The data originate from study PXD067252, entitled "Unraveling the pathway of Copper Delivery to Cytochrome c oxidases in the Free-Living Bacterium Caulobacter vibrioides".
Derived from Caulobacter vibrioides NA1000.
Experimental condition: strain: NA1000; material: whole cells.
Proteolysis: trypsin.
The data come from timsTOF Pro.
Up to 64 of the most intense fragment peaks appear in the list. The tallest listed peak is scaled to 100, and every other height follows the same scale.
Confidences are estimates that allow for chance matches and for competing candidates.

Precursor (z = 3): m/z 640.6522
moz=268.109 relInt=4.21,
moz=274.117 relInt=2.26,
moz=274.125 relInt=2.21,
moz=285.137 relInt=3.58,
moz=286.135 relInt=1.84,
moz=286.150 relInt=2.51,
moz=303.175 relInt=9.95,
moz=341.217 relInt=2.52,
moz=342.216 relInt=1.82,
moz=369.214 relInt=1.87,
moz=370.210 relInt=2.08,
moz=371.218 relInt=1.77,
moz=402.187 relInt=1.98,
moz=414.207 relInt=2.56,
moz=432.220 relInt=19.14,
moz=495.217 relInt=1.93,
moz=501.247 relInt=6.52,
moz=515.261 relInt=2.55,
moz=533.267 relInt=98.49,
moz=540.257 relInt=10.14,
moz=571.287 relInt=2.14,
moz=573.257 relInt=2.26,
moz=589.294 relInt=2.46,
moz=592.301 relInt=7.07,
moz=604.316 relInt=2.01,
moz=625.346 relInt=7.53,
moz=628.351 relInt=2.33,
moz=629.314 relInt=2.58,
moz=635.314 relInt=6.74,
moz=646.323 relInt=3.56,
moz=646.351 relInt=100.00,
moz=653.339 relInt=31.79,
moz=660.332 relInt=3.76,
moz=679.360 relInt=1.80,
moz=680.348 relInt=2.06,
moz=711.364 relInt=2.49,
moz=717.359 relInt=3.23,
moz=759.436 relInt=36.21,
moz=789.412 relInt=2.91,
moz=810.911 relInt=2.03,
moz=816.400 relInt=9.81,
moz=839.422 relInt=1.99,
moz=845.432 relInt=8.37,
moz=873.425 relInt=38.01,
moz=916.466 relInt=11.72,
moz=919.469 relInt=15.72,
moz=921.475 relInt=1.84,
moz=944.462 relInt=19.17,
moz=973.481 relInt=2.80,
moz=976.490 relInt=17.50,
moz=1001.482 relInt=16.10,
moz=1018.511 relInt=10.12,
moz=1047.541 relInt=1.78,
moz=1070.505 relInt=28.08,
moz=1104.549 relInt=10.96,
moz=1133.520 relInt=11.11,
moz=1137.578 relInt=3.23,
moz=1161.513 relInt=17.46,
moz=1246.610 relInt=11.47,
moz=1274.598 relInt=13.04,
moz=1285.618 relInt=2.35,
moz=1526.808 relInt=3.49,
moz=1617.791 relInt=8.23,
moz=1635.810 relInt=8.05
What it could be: {"FHPTGIYGAGC[+57.0215]LITEGAR": "99%"}
Molecular formula: C85H130N24O25S; Calculated monoisotopic mass: 1918.9360 Da; Error: -0.6 ppm; Intensity explained: 82%; Backbone bonds with an ion: 12 of 17; Organism: Caulobacter vibrioides; Observed mass: 1918.935 Da; Specificity: one end was not made by the enzyme; Residues the ladder does not order: F1-H2, P3-G5, G16-R18
Peak identities:
mz,ion
285.137,b2
286.150,y3-17
303.175,y3
369.214,PTGI internal
371.218,y7-18(2+)
414.207,y4-18
432.220,y4
501.247,b10(2+)
515.261,y5-18
533.267,y5
540.257,b5
589.294,PTGIYG internal
625.346,a6
628.351,y6-18
646.351,y6
653.339,b6
759.436,y7
816.400,b7
845.432,a8
873.425,b8
916.466,a9
919.469,y8
944.462,b9
976.490,y9
1001.482,b10
1104.549,y11
1133.520,a11
1161.513,b11
1246.610,a12
1274.598,b12
1617.791,b15
1635.810,y16